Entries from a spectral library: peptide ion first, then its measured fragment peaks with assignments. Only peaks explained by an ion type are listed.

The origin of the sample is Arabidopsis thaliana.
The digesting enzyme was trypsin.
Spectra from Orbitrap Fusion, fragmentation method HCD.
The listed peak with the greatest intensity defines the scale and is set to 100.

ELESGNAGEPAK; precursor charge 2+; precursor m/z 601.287
102.055	21	a1
129.102	9	y1-H2O
147.113	10	y1
215.139	94	a2
218.150	7	y2
225.123	24	b2-H2O
243.133	30	b2
315.203	100	y3
354.166	14	b3-H2O
426.233	8	y4-H2O
501.269	32	y5
572.304	19	y6
683.299	10	b7-H2O
686.350	15	y7
743.368	38	y8
830.401	74	y9
941.441	15	y10-H2O
959.445	54	y10
Conf.: 0.99

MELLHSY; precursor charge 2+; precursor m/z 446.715
86.096	19	Imm-L/I
102.055	5	Imm-E
104.053	100	Imm-M
110.071	85	Imm-H
136.075	9	Imm-Y
182.081	9	y1
197.102	4	internal HS-CO
223.155	7	internal LH-CO
225.098	24	internal HS
233.095	62	a2
243.135	8	internal EL
251.150	19	internal LH
261.091	32	b2
269.114	11	y2
364.235	30	internal LLH
388.162	38	y3-H2O
406.172	57	y3
451.264	5	internal LLHS
493.277	11	internal ELLH
501.244	11	y4-H2O
519.256	12	y4
614.326	9	y5-H2O
632.343	15	y5
743.373	7	y6-H2O
761.378	9	y6
Conf.: 0.99